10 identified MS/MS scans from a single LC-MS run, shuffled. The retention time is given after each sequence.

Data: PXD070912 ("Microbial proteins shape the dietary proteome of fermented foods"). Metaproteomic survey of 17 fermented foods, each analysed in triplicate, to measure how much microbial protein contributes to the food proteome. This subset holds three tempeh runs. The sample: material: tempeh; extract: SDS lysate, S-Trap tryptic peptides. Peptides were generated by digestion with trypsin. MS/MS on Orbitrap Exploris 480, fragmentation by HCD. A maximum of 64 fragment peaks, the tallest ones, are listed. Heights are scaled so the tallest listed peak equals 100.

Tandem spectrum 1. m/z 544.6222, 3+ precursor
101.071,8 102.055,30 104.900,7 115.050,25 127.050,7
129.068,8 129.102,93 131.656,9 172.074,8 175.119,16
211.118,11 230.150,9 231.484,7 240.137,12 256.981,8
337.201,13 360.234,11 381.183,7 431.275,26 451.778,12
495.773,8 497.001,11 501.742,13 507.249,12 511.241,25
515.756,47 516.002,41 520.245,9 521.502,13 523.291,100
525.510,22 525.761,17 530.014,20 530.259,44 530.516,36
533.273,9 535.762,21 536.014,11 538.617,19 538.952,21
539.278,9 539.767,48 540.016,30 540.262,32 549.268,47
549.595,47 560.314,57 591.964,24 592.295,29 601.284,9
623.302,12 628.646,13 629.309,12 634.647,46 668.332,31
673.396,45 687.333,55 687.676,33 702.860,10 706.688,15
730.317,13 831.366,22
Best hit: ARPM(ox)EETKLEAKGR - confident
Peaks accounted for: 102.055 imm E, 175.119 y1+, 211.118 b2-NH3+, 337.201 y6++, 360.234 y3+, 431.275 y4+, 451.778 y8++, 523.291 prec-CH4SO+++, 538.617 prec-H2O+++, 538.952 prec-NH3+++, 560.314 y5+, 592.295 b10-H2O++, 601.284 b5+, 673.396 y6+, 702.860 y12++, 730.317 b6+, 831.366 b7+
Recorded at 31.0 min

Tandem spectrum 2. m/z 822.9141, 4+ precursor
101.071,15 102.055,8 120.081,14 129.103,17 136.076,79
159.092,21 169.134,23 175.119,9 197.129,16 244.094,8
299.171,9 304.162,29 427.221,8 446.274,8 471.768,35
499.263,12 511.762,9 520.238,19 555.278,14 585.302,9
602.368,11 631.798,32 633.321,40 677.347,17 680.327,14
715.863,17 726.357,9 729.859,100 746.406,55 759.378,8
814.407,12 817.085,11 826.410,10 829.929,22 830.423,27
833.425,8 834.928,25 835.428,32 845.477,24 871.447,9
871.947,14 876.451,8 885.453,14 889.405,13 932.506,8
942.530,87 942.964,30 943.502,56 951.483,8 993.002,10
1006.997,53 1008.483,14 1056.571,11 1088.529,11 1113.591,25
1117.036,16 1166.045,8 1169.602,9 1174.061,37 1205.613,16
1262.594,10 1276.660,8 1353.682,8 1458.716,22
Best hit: (ac)-AEAQLRDQHGNPVPLTDQYGNPVILTDER - confident
Peaks accounted for: 101.071 imm Q, 102.055 imm E, 136.076 imm Y, 169.134 internal PV-CO, 175.119 y1+, 197.129 internal PV, 244.094 internal DQ, 304.162 y2+, 427.221 internal PLTD, 471.768 y8++, 520.238 y4+, 555.278 b5+, 631.798 b11++, 633.321 y5+, 680.327 b12++, 729.859 b13++, 746.406 y6+, 826.410 b7+, 834.928 b15++, 835.428 b15++ isotope, 845.477 y7+, 876.451 b16-H2O++, 885.453 b16++, 942.530 y8+, 942.964 b17++, 1006.997 b18++, 1056.571 y9+, 1088.529 b19++, 1113.591 y10+, 1117.036 b20++, 1174.061 b21++, 1262.594 b11+, 1276.660 y11+, 1458.716 b13+
Recorded at 83.0 min

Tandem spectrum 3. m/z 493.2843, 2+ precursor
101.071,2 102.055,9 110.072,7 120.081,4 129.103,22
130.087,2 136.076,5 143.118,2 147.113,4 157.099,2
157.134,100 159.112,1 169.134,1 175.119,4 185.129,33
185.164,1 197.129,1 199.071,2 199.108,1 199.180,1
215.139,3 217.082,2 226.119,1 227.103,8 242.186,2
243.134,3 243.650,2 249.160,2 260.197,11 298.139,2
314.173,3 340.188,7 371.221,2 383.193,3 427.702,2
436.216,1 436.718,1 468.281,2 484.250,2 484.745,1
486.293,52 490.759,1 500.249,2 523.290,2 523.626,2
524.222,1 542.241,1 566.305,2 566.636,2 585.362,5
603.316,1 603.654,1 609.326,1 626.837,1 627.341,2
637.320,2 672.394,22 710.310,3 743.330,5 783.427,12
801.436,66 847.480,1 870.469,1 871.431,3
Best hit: AIESVPELK - confident
Peaks accounted for: 102.055 imm E, 129.103 y1-H2O+, 130.087 y1-NH3+, 147.113 y1+, 157.134 a2+, 169.134 internal VP-CO, 185.129 b2+, 197.129 internal VP, 199.071 internal ES-H2O, 199.108 internal PE-CO, 215.139 internal IE-CO, 217.082 internal ES, 227.103 internal PE, 242.186 y2-H2O+, 243.134 internal IE, 243.650 y4++, 260.197 y2+, 314.173 b3+, 340.188 internal PEL, 383.193 b4-H2O+, 468.281 y4-H2O+, 486.293 y4+, 585.362 y5+, 672.394 y6+, 783.427 y7-H2O+, 801.436 y7+
Recorded at 54.9 min

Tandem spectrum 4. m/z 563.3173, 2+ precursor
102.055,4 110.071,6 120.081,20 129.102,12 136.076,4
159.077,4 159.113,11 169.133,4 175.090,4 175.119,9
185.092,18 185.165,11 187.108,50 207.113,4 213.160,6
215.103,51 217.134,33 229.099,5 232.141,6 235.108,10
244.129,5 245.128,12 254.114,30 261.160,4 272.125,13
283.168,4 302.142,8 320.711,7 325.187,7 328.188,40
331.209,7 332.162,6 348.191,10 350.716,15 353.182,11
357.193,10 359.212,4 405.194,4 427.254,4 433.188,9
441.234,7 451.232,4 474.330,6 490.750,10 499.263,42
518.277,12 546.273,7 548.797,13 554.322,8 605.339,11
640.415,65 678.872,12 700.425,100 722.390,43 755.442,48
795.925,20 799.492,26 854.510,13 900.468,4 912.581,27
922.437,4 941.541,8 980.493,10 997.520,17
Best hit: (ac)-AASVDPLVVGR - confident
Peaks accounted for: 175.119 y1+, 185.092 b2+, 232.141 y2+, 244.129 a3+, 254.114 b3-H2O+, 272.125 b3+, 320.711 y6++, 331.209 y3+, 353.182 b4-H2O+, 640.415 y6+, 755.442 y7+, 854.510 y8+, 941.541 y9+
Recorded at 87.9 min

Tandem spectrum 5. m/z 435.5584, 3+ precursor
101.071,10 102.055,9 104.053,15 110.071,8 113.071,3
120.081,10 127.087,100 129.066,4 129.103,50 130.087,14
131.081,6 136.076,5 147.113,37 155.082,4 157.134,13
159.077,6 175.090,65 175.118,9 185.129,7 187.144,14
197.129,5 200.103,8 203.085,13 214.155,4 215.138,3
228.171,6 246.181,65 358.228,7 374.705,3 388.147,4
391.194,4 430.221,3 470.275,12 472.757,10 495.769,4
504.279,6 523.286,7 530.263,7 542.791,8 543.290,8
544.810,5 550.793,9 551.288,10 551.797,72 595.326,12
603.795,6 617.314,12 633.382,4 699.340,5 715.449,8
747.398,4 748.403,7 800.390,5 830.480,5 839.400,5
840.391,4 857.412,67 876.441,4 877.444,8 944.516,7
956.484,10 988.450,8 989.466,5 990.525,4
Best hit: AMGTNDVRVDVK - confident
Peaks accounted for: 104.053 imm M, 129.103 y1-H2O+, 130.087 y1-NH3+, 131.081 internal GT-CO, 147.113 y1+, 159.077 internal GT, 175.090 a2+, 203.085 b2+, 228.171 y2-H2O+, 246.181 y2+, 358.228 y6++, 388.147 internal GTND, 470.275 internal DVRV, 472.757 y8++, 523.286 y9++, 542.791 y10-H2O++, 543.290 y10-H2O++ isotope, 551.797 y10++, 617.314 y11++, 715.449 y6+, 830.480 y7+, 944.516 y8+
Recorded at 43.1 min

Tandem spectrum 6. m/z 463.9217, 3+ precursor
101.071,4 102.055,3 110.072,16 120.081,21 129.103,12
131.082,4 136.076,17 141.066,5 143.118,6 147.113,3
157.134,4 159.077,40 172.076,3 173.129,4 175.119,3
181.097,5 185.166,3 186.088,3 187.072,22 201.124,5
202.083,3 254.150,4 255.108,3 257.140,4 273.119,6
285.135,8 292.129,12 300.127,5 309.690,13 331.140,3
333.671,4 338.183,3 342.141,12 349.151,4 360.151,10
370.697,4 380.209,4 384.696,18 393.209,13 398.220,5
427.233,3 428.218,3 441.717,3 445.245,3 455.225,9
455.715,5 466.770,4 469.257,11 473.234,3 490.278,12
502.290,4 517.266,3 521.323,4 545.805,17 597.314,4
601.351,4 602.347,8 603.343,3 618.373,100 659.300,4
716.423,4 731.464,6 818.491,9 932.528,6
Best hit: DAISANSIPAFRK - confident
Peaks accounted for: 120.081 imm F, 129.103 y1-H2O+, 147.113 y1+, 159.077 a2+, 173.129 internal IS-CO, 186.088 internal AN, 187.072 b2+, 201.124 internal IS, 202.083 internal NS, 255.108 internal SAN-H2O, 273.119 internal SAN, 309.690 y5++, 360.151 internal SANS, 466.770 y8++, 502.290 y9++, 521.323 y4+, 545.805 y10++, 601.351 y5-NH3+, 602.347 y11++, 618.373 y5+, 659.300 b7+, 731.464 y6+, 818.491 y7+, 932.528 y8+
Recorded at 58.9 min

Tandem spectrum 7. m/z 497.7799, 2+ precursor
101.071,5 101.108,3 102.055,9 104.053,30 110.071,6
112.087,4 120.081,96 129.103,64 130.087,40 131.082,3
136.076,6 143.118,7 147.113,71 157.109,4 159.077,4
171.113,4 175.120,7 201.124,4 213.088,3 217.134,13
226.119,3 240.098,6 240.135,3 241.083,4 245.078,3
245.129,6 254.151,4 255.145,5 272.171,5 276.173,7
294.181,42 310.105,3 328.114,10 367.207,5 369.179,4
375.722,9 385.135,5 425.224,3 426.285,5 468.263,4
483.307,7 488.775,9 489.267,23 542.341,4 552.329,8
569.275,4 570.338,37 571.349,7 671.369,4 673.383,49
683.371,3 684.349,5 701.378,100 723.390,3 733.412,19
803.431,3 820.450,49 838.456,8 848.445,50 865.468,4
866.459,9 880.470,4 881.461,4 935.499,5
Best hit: RGVIGSMFK - confident
Peaks accounted for: 101.108 imm K, 104.053 imm M, 112.087 imm R-NH3, 120.081 imm F, 129.103 y1-H2O+, 130.087 y1-NH3+, 143.118 internal IG-CO, 147.113 y1+, 171.113 internal IG, 276.173 y2-H2O+, 294.181 y2+, 425.224 y3+, 426.285 b4+, 483.307 b5+, 488.775 prec-H2O++, 489.267 prec-NH3++, 542.341 a6+, 552.329 b6-H2O+, 569.275 y5+, 570.338 b6+, 673.383 a7+, 683.371 b7-H2O+, 684.349 b7-NH3+, 701.378 b7+, 820.450 y8-H2O+, 838.456 y8+, 848.445 b8+
Recorded at 48.8 min

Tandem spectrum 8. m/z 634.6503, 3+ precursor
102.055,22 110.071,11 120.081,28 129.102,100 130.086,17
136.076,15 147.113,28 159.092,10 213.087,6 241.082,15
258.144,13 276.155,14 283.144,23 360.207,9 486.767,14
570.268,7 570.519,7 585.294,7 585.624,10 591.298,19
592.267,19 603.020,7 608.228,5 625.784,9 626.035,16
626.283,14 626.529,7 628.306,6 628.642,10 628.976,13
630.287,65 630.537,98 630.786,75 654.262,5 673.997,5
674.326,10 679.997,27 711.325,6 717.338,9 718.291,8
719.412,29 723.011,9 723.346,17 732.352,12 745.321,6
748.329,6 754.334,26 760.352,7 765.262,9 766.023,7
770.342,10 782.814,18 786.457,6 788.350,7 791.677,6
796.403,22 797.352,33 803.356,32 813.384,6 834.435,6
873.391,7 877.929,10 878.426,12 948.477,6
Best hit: FYKEEEKNDPEFAKK - confident
Peaks accounted for: 102.055 imm E, 120.081 imm F, 129.102 y1-H2O+, 130.086 y1-NH3+, 136.076 imm Y, 147.113 y1+, 283.144 a2+, 360.207 y6++, 585.624 y14+++, 592.267 b9++, 628.642 prec-H2O+++, 628.976 prec-NH3+++, 719.412 y6+, 723.346 y12-H2O++, 732.352 y12++, 770.342 b12-NH3++, 796.403 y13++, 834.435 y7+, 877.929 y14++, 878.426 y14++ isotope, 948.477 y8+
Recorded at 35.7 min

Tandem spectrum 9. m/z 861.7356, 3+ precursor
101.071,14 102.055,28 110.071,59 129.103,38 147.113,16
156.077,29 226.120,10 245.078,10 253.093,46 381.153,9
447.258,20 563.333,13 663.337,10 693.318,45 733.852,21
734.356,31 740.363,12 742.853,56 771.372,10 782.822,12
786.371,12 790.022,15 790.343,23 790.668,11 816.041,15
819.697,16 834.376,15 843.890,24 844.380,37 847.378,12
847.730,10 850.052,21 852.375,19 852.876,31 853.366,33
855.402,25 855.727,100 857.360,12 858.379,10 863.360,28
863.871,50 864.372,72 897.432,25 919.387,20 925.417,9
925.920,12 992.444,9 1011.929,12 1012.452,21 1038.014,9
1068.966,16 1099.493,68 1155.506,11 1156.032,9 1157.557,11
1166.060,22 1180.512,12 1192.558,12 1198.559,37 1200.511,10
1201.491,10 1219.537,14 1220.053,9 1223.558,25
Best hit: HDQESKESTTNKVSDYATDTAQK - confident
Peaks accounted for: 101.071 imm Q, 102.055 imm E, 110.071 imm H, 129.103 y1-H2O+, 147.113 y1+, 253.093 b2+, 381.153 b3+, 447.258 y4+, 663.337 y6+, 693.318 b12++, 733.852 b13-H2O++, 734.356 b13-H2O++ isotope, 742.853 b13++, 771.372 y14++, 786.371 b14++, 816.041 y22+++, 843.890 b15++, 855.727 prec-H2O+++, 897.432 y8+, 925.417 b16++, 925.920 b16++ isotope, 1012.452 y9+, 1068.966 b19++, 1099.493 y10+, 1166.060 y21++, 1198.559 y11+, 1223.558 y22++
Recorded at 36.3 min

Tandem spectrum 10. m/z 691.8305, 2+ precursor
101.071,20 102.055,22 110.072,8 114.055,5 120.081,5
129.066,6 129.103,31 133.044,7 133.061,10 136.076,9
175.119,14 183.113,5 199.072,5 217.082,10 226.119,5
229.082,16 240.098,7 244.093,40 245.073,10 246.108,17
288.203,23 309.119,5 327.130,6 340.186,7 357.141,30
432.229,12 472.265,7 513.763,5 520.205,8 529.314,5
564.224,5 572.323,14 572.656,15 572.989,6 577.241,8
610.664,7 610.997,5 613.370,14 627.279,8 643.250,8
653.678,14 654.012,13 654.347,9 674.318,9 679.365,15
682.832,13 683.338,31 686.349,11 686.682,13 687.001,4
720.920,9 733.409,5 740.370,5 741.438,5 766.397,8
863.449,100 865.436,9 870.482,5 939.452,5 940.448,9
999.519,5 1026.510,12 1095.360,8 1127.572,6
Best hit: (ac)-ADQYPSPAQAHR - confident
Peaks accounted for: 101.071 imm Q, 110.072 imm H, 114.055 b1+, 136.076 imm Y, 175.119 y1+, 229.082 b2+, 340.186 y6++, 357.141 b3+, 432.229 y8++, 513.763 y9++, 520.205 b4+, 679.365 y6+, 766.397 y7+, 863.449 y8+, 1026.510 y9+
Recorded at 45.5 min